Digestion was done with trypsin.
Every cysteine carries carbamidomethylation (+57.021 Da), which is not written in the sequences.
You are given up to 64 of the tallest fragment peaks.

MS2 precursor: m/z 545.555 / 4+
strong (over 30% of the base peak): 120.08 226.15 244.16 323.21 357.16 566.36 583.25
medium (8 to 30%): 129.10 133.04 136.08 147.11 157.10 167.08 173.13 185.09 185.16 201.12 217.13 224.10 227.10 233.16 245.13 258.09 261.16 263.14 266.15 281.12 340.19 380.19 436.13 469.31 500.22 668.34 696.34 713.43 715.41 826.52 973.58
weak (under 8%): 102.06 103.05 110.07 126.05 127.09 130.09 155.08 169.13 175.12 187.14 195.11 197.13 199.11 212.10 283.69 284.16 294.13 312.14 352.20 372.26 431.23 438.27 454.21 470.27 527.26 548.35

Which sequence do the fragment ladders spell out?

Precursor m/z 545.555, charge 4+, neutral mass 2178.191 Da.

y ladder, starting at 19.018 for water plus a proton, read from the C-terminus:
y1 147.11: +128.09 = K
y2 244.16: +97.05 = P
y3 372.26: +128.10 = K
y4 469.31: +97.05 = P
y5 566.36: +97.05 = P
y6 713.43: +147.07 = F
y7 826.52: +113.09 = L/I
y8 973.58: +147.06 = F
MH+ - last y ion: 1205.62 = a gap that this step does not resolve

b ions: N-terminus first, starting mass one proton (1.007):
b2 258.09: +257.08 = a gap consistent with C(+57.02) + P, or E + Q
b3 357.16: +99.07 = V
b4 454.21: +97.05 = P
b5 583.25: +129.04 = E
b6 696.34: +113.09 = L/I

The complement of y 973.58 lies 510.29 from b 696.34: a gap that this step does not resolve

Combined: <257.08>VPEL<510.29>FLFPPKPK. These steps give only the mass of each gap. Each L may be isoleucine.

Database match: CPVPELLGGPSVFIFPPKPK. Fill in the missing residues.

C(+57.02)P accounts for the 257.08 gap (calc. 257.083).
LGGPSV accounts for the 510.29 gap (calc. 510.280).
The whole peptide comes to 2178.191 Da, against 2178.191 measured.

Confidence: 0.99
What each peak is:
imm(E) 102.06
imm(F) 120.08
int GP-CO 127.09
y1-H2O 129.10
y1-NH3 130.09
a1 133.04
y1 147.11
int GP 155.08
int PS-CO 157.10
int PS-H2O 167.08
int PV-CO 169.13
int PS 185.09
int PP 195.11
int PV 197.13
int PE-CO 199.11
int GGP 212.10
int FP-CO 217.13
y2-H2O 226.15
int PE 227.10
int FI-CO 233.16
y2 244.16
int FP 245.13
b2 258.09
int FI 261.16
int PSV-H2O 266.15
y5²⁺ 283.69
int PSV 284.16
int PPK 323.21
int PEL 340.19
b3 357.16
y3 372.26
int PSVF 431.23
b4 454.21
y4 469.31
int FPPK 470.27
y5 566.36
b5 583.25
a6 668.34
b6 696.34
y6 713.43
y7 826.52
y8 973.58